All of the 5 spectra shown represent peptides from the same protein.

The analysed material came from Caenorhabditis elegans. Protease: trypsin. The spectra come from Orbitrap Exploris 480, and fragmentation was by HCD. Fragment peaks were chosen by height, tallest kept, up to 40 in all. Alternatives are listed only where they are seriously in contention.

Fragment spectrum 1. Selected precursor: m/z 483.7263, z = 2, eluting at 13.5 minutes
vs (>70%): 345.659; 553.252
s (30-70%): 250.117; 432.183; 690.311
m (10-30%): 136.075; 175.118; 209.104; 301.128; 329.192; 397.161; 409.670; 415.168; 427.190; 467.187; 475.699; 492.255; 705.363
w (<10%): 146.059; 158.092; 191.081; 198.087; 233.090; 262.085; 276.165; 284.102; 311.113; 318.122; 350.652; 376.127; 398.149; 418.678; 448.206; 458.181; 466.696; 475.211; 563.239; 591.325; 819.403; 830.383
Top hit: M[+15.9949]NNVYGPR, 99%
Annotation:
imm. Y: 136.075
y4+: 492.255
y3+: 329.192
y1+: 175.118
y6+: 705.363
y5+: 591.325
b2+: 262.085
precursor-NH3++: 475.211
y7+: 819.403
b3+: 376.127
y1-NH3+: 158.092
b2-CH4SO+: 198.087

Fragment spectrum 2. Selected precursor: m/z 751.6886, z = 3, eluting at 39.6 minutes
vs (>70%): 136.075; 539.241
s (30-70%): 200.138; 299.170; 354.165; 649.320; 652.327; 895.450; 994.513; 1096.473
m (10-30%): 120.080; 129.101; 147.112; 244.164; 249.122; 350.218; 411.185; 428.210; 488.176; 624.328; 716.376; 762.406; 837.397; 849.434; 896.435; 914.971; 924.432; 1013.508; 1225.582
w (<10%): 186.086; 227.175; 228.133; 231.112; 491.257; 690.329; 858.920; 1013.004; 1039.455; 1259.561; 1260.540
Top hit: LVHISTDEVYGDSFEDTTPK, 99%
Annotation:
imm. Y: 136.075
b8+: 895.450
b9+: 994.513
y10+: 1096.473
y1-H2O+: 129.101
y2+: 244.164
imm. F: 120.080
y8+: 924.432
b3+: 350.218
y1+: 147.112
y7+: 837.397
y6+: 690.329
y9+: 1039.455

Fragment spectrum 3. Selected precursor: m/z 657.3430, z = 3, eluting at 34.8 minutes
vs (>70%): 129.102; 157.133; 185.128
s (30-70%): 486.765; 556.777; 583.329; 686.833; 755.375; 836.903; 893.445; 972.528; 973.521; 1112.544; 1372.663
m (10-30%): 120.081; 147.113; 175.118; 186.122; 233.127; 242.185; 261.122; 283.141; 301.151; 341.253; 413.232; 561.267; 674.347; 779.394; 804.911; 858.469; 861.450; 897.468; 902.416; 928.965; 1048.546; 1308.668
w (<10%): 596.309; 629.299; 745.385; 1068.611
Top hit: LALDGKPYPLM[+15.9949]GDGLHTR, 99%
Annotation:
b2+: 185.128
a2+: 157.133
y12+: 1372.663
y16++: 893.445
y15++: 836.903
y7+: 755.375
y10++: 556.777
y10+: 1112.544
y12++: 686.833
y5+: 583.329
b15++: 779.394
internal GK: 186.122
y12-CH4SO+: 1308.668
y17++: 928.965
y8+: 902.416
y1+: 175.118
y10-CH4SO+: 1048.546
y16-CH4SO++: 861.450
internal DGK: 301.151
y15-CH4SO++: 804.911
internal PY: 261.122
internal PY-CO: 233.127
b8+: 858.469
b10+: 1068.611
y11-H2O++: 629.299

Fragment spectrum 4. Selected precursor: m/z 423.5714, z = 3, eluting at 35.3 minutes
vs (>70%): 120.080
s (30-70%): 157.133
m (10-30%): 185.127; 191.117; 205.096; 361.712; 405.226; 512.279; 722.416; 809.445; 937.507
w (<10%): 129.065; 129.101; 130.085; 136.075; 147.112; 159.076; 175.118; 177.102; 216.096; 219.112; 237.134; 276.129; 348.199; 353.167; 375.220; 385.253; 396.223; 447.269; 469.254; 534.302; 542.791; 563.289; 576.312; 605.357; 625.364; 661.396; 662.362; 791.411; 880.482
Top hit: LAFGASPLHVEK, 99%
Annotation:
imm. F: 120.080
a2+: 157.133
y6+: 722.416
internal FG: 205.096
b2+: 185.127
y9+: 937.507
y6++: 361.712
y7+: 809.445
internal AF-CO: 191.117
y4+: 512.279
y7++: 405.226
y1+: 147.112
y1-H2O+: 129.101
y9++: 469.254
internal FG-CO: 177.102
y8+: 880.482
y1-NH3+: 130.085
internal AS: 159.076
y3+: 375.220
internal GAS: 216.096
internal AF: 219.112
y5+: 625.364
internal HV: 237.134
internal PLHV: 447.269
internal GA: 129.065
internal PLH: 348.199
y10++: 542.791
y7-H2O++: 396.223
internal PLHVE: 576.312

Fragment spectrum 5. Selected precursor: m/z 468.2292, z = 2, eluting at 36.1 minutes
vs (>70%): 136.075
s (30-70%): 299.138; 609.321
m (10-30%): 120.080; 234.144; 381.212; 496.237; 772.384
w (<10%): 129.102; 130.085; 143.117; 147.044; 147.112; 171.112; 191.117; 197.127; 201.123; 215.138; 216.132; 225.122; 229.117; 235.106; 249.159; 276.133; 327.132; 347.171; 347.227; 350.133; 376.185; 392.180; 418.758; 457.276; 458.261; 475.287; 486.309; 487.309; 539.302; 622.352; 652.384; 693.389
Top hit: YYIDFSK, 99%
Annotation:
imm. Y: 136.075
a2+: 299.138
y5+: 609.321
imm. F: 120.080
y6+: 772.384
y2+: 234.144
y4+: 496.237
y3+: 381.212
y1+: 147.112
y1-H2O+: 129.102
b2+: 327.132
internal YID: 392.180
y2-H2O+: 216.132
internal ID-CO: 201.123
internal ID: 229.117
y1-NH3+: 130.085
internal IDF: 376.185
internal FS: 235.106
internal DFS: 350.133

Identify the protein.
dTDP-D-glucose 4,6-dehydratase (bus-5, Q20697).

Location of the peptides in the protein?
LAFGASPLHVEK (43-54), LVHISTDEVYGDSFEDTTPK (132-151), MNNVYGPR (191-198), LALDGKPYPLMGDGLHTR (211-228), YYIDFSK (300-306).

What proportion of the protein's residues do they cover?
They account for 65 of the protein's 342 residues (19%).